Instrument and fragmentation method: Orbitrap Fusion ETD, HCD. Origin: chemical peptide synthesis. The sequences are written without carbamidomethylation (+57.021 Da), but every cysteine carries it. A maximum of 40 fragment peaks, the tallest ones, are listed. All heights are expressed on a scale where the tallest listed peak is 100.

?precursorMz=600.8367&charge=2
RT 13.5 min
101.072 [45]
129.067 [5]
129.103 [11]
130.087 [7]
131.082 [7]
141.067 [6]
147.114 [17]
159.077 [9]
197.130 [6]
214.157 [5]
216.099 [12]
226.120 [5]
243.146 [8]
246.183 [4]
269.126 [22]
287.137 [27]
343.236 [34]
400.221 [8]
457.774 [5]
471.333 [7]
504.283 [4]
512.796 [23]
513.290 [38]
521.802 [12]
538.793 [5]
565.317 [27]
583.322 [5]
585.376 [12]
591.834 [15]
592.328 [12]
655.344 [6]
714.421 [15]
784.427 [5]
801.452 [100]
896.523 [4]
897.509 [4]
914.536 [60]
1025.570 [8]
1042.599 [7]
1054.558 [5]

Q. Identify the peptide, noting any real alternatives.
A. ASQLSENKPVK (high)

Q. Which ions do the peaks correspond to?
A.
801.45,y7
914.54,y8
101.07,imm. Q
513.29,y9-NH3++
343.24,y3
565.32,y10++
287.14,b3
512.80,y9-H2O++
269.13,b3-H2O
147.11,y1
714.42,y6
591.83,precursor-H2O++
585.38,y5
521.80,y9++
216.10,internal SQ
592.33,precursor-NH3++
129.10,y1-H2O
159.08,b2
400.22,b4
1025.57,y9-NH3
243.15,internal NK
131.08,a2
130.09,y1-NH3
1042.60,y9
471.33,y4
197.13,internal PV
141.07,b2-H2O
457.77,y8++
784.43,y7-NH3
1054.56,b10
246.18,y2
896.52,y8-H2O
897.51,y8-NH3

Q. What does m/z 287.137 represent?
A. For m/z 287.137, the assignment is b3: the first 3 residues (ASQ), charge 1+.

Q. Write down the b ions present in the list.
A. b2, b3, b4 and b10.